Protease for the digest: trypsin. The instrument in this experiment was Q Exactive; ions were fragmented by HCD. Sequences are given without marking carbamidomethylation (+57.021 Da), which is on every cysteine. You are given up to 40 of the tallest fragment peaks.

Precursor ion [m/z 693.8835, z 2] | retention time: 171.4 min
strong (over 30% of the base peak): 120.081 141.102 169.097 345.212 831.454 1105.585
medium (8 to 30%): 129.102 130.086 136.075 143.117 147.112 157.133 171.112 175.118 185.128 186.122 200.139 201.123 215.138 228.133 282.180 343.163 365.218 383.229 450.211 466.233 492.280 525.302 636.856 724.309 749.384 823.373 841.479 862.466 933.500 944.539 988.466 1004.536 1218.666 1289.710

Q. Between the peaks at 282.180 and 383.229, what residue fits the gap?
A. The gap is 101.049, which matches threonine (T), residue mass 101.048.

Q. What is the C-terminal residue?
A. Lysine (K)

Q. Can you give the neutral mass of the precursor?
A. Neutral mass: 1385.752 Da; formula: (m/z − 1.00728) × 2.

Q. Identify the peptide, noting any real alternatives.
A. PAITAALQEFPTK [0.99]

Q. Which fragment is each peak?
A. imm. F 120.081; y1-H2O 129.102; y1-NH3 130.086; a2 141.102; y1 147.112; AI-CO internal 157.133; b2 169.097; AI internal 185.128; IT internal 215.138; b3 282.180; y3 345.212; b4-H2O 365.218; b4 383.229; y4 492.280; b6 525.302; y6 749.384; y7 862.466; y8 933.500; y9 1004.536; y10 1105.585; y11 1218.666; y12 1289.710

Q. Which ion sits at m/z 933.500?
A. m/z 933.500 represents y8, namely the last 8 residues (ALQEFPTK), charge 1+.

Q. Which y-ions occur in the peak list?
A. y1, y3, y4, y6, y7, y8, y9, y10, y11 and y12.